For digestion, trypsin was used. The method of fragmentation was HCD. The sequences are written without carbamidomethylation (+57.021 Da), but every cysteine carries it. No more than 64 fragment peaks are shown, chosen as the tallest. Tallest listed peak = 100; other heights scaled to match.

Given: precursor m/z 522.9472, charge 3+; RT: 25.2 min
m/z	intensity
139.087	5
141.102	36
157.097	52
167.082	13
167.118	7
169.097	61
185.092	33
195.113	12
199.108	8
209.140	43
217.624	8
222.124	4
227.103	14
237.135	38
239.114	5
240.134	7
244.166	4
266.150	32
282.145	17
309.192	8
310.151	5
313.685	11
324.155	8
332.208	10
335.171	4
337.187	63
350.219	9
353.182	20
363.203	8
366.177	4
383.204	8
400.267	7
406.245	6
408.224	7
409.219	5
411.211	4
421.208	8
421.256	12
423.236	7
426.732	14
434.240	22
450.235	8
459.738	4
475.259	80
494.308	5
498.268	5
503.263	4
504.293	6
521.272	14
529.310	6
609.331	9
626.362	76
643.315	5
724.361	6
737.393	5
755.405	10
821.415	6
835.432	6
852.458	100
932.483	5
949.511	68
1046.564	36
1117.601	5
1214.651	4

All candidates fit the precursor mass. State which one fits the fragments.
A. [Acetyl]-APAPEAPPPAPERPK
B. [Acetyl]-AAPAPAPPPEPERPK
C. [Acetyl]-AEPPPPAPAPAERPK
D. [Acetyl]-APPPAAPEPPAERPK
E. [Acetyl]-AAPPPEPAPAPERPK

B, that is, [Acetyl]-AAPAPAPPPEPERPK. b and y ions with a match: 6 for A, 18 for B, 3 for C, 3 for D and 7 for E.

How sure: secure
Annotation: int. AP-CO at 141.10; a2 at 157.10; b2-H2O at 167.08; int. PP-CO at 167.12; int. AP at 169.10; b2 at 185.09; int. PP at 195.11; int. PE-CO at 199.11; int. PE at 227.10; int. APA at 240.13; y2 at 244.17; int. PAP at 266.15; b3 at 282.15; y5++ at 313.69; int. PPE at 324.16; b4-H2O at 335.17; int. APAP at 337.19; b4 at 353.18; int. PAPP at 363.20; int. PER at 383.20; y3 at 400.27; int. PPPE at 421.21; y7++ at 426.73; int. PAPAP at 434.24; b5 at 450.24; y8++ at 475.26; b6-H2O at 503.26; b6 at 521.27; y4 at 529.31; y5-NH3 at 609.33; y5 at 626.36; y6-H2O at 737.39; y6 at 755.41; y7-NH3 at 835.43; y7 at 852.46; y8-NH3 at 932.48; y8 at 949.51; y9 at 1046.56; y10 at 1117.60; y11 at 1214.65